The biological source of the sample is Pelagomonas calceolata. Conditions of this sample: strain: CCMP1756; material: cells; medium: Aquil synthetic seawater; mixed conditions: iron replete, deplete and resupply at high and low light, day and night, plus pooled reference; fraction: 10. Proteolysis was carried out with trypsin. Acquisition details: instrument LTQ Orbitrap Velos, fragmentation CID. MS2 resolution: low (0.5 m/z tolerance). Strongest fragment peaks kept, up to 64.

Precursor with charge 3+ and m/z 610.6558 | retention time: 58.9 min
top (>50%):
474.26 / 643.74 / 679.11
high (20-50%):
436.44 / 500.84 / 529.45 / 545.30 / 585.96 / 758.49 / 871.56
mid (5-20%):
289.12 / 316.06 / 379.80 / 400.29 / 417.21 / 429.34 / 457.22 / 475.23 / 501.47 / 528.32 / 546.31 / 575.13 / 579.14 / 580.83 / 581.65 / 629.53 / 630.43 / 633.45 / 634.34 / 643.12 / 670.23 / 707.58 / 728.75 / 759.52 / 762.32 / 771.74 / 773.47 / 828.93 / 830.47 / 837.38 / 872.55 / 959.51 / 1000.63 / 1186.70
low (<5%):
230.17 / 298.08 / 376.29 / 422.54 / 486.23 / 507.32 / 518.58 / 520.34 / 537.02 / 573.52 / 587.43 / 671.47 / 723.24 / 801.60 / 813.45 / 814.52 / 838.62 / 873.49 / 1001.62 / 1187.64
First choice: (tmt)-GLTQEIEGEVAGQNR
Assignment confidence: 99%
PTMs: a TMT 6/10/11-plex tag on the N-terminus
Monoisotopic mass: 1828.9482 Da
Precursor error: -1.4 ppm
Matched intensity: 75%
Cleavages seen: 11 of 14
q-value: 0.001
From protein: t-SNARE coiled-coil homology domain-containing protein (PECAL_4P13050, A0A8J2SKG6)
Location: 50-64
Organism: Pelagomonas calceolata
Stretches of unproven order: G1-T3, N14-R15
Peak identities: 289.12 y(2), 417.21 y(3), 474.26 y(4), 545.30 y(5), 773.47 y(7), 830.47 y(8), 959.51 y(9), 537.02 y(10)++, 501.47 b(3), 629.53 b(4), 758.49 b(5), 379.80 b(5)++, 871.56 b(6), 436.44 b(6)++, 1000.63 b(7), 500.84 b(7)++, 529.45 b(8)++, 1186.70 b(9), 643.74 b(10)++, 679.11 b(11)++, 707.58 b(12)++, 457.22 y(4)-NH3, 813.45 y(8)-NH3, 520.34 b(8)-H2O++, 475.23 y(4) isotope, 546.31 y(5) isotope, 630.43 b(4) isotope, 759.52 b(5) isotope, 872.55 b(6) isotope, 1001.62 b(7) isotope, 1187.64 b(9) isotope